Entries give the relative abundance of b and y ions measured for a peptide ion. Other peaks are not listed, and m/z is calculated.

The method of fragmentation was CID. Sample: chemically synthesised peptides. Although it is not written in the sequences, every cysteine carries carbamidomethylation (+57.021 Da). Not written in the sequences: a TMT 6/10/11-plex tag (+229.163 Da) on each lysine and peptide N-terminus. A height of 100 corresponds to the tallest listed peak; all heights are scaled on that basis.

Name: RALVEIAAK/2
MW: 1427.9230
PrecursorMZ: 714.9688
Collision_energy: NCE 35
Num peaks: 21
376.2757 87 y1
386.2713 39 b1
399.7554 4 b5^2
447.3128 41 y2
456.2974 4 b6^2
457.3084 6 b2
486.8182 2 y7^2
491.8160 6 b7^2
518.3500 49 y3
527.3345 10 b8^2
570.3925 13 b3
631.4340 100 y4
669.4609 18 b4
760.4766 30 y5
798.5035 90 b5
859.5450 23 y6
911.5876 29 b6
972.6291 25 y7
982.6247 29 b7
1043.6663 69 y8
1053.6617 59 b8

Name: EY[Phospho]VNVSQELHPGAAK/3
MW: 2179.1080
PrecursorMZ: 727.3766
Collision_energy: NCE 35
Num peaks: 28
336.7157 3 y5^2
376.2757 4 y1
405.2452 4 y6^2
447.3128 4 y2
461.7872 2 y7^2
518.3500 4 y3
526.3085 1 y8^2
575.3714 10 y4
590.3378 1 y9^2
602.2424 1 b2
633.8538 5 y10^2
672.4242 100 y5
683.3880 2 y11^2
701.3109 13 b3
754.8528 44 b10^2
803.3792 3 b11^2
809.4831 5 y6
815.3538 5 b4
831.8900 1 b12^2
867.4085 4 b13^2
902.9271 2 b14^2
911.4586 2 y14^2
914.4222 12 b5
922.5671 2 y7
1001.4542 2 b6
1129.5128 1 b7
1258.5554 6 b8
1371.6395 16 b9

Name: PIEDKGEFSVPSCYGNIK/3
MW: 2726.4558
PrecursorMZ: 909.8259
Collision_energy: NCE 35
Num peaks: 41
327.2230 1 b1
376.2757 11 y1
412.2474 2 y5^2
440.3070 2 b2
489.3598 5 y2
521.3209 2 b5^2
549.8316 2 b6^2
569.3496 5 b3
584.3051 13 y8^2
603.4027 4 y3
614.3529 19 b7^2
633.8394 3 y9^2
660.4242 15 y4
684.3766 27 b4
687.8871 19 b8^2
731.4031 73 b9^2
780.9373 92 b10^2
823.4875 12 y5
829.4637 3 b11^2
872.9797 4 b12^2
952.9951 5 b13^2
983.5182 6 y6
1022.5505 36 y14^2
1034.5267 6 b14^2
1041.6345 1 b5
1063.0375 2 b15^2
1070.5502 7 y7
1080.0640 9 y15^2
1120.0590 10 b16^2
1144.5853 5 y16^2
1167.6029 100 y8
1176.6010 8 b17^2
1201.1273 1 y17^2
1227.6985 2 b7
1266.6714 5 y9
1353.7034 5 y10
1374.7670 2 b8
1461.7990 3 b9
1500.7719 3 y11
1560.8674 12 b10
1686.8358 1 y13